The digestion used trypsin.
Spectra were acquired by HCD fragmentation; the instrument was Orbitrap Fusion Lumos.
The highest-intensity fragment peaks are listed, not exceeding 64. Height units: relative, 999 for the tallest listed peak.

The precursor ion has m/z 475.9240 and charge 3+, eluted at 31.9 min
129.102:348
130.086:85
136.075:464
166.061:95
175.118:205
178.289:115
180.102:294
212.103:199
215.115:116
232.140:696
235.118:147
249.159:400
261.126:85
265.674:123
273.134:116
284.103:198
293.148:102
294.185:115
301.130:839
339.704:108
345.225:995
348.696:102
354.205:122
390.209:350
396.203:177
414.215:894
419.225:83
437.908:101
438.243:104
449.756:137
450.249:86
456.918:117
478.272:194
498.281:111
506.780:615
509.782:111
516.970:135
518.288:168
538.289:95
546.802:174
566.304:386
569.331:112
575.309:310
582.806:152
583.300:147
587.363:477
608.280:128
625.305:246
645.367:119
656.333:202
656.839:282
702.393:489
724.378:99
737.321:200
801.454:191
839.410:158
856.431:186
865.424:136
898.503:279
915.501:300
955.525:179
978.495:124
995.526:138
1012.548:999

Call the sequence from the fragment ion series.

Neutral precursor mass: 1424.750 Da, from m/z 475.9240 at charge 3+.

For the y series, read from the C-terminus and start from water plus a proton (19.018):
y1 175.118: +156.100 = R
y2 232.140: +57.022 = G
y3 345.225: +113.085 = L/I
y? 587.363: +242.138 = a gap that fits E + L/I, or K + N (order open)
y? 702.393: +115.030 = D
y? 801.454: +99.061 = V
y? 915.501: +114.047 = N
y? 1012.548: +97.047 = P
Final y -> MH+: 413.21 = an unread stretch

b ions read from the N-terminal end; the starting point is a proton (1.007):
b? 414.215: +413.208 = an unread stretch
b? 625.305: +211.090 = a gap that fits N + P (order open)
b? 724.378: +99.073 = V
b? 839.410: +115.032 = D

Together the steps give <413.208>PNVD<242.138>LGR, with each open stretch written as its mass. Mass does not tell L from I, so L stands for either.

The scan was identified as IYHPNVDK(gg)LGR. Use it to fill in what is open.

413.208 Da is IYH, whose residues add up to 413.206.
242.138 Da is K(gg), whose residues add up to 242.138.
Whole peptide: calculated 1424.752 Da, measured 1424.750.

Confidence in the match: very high, 99%
Marked peaks: {"imm. Y": 136.08, "y1+": 175.12, "PN internal": 212.10, "y2-NH3+": 215.12, "y2+": 232.14, "HP internal": 235.12, "a2+": 249.16, "YH-CO internal": 273.13, "y4++": 294.19, "YH internal": 301.13, "y3+": 345.23, "b3-H2O+": 396.20, "b3+": 414.22, "y8++": 506.78, "y9-H2O++": 566.30, "y9++": 575.31, "y4+": 587.36, "b5-NH3+": 608.28, "b5+": 625.31, "y10++": 656.84, "y5+": 702.39, "b6+": 724.38, "y6+": 801.45, "b7+": 839.41, "y7+": 915.50, "y8-NH3+": 995.53, "y8+": 1012.55}